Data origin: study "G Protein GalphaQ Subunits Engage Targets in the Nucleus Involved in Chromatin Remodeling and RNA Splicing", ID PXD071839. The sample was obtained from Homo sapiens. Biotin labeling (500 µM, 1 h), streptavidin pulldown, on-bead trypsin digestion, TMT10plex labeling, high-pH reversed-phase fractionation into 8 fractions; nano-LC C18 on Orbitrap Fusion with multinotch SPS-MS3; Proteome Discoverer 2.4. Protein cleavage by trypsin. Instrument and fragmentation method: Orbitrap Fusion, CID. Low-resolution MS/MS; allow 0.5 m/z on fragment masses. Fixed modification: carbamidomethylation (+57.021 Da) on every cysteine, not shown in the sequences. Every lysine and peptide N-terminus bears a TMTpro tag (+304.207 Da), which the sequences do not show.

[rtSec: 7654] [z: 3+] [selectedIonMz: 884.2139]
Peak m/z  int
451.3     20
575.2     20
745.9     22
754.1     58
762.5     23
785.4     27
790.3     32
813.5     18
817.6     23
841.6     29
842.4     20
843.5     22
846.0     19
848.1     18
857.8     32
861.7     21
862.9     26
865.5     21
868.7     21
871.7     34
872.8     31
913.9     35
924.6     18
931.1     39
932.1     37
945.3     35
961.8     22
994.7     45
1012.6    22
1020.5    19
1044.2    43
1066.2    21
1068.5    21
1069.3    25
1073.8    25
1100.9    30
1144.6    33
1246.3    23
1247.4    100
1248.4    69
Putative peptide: TVGVEPAADGKGVVVVIK (99%)
Mods: only the fixed ones | Chemical formula: C102[13C]21H211N23[15N]6O33 | Monoisotopic mass: 2649.6251 Da | Observed mass: 2649.620 Da
Assigned peaks:
* 451.3 = y1
* 754.1 = y9 2+
* 762.5 = y4
* 790.3 = b5
* 817.6 = b11 2+
* 843.5 = y5-H2O
* 846.0 = b12 2+
* 861.7 = y5
* 931.1 = y13 2+
* 945.3 = b14 2+
* 994.7 = b15 2+
* 1044.2 = b16 2+
* 1073.8 = y16 2+
* 1100.9 = b17 2+
* 1144.6 = b9